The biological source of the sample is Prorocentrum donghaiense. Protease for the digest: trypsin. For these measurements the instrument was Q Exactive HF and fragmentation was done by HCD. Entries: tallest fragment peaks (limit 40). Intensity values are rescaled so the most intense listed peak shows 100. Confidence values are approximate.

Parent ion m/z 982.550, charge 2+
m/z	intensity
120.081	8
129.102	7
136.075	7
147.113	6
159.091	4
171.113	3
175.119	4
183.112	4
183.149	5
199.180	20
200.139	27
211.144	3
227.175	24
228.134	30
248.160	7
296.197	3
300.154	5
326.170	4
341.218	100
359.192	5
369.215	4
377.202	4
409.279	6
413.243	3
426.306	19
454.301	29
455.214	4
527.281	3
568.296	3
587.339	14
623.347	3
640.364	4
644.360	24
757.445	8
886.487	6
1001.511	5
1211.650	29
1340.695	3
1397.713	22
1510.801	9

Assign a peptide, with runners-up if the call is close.
IINIIGEPIDELGPIETK 99%

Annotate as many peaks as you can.
129.102 [y1-H2O] | 147.113 [y1] | 171.113 [internal-IG] | 183.149 [internal-PI-CO] | 199.180 [a2] | 200.139 [internal-IN-CO] | 211.144 [internal-PI] | 227.175 [b2] | 228.134 [internal-IN] | 248.160 [y2] | 300.154 [internal-IGE] | 326.170 [internal-PID] | 341.218 [b3] | 359.192 [y3-H2O] | 377.202 [y3] | 426.306 [a4] | 454.301 [b4] | 455.214 [internal-EPID] | 568.296 [internal-PIDEL] | 587.339 [y5] | 644.360 [y6] | 757.445 [y7] | 886.487 [y8] | 1001.511 [y9] | 1211.650 [y11] | 1340.695 [y12] | 1397.713 [y13] | 1510.801 [y14]

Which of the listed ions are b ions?
b2, b3 and b4.

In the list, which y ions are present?
y1, y2, y3, y5, y6, y7, y8, y9, y11, y12, y13 and y14.

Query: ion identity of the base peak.
You are looking at b3 at m/z 341.218, which corresponds to the first 3 residues (IIN), charge 1+.

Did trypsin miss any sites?
No missed sites.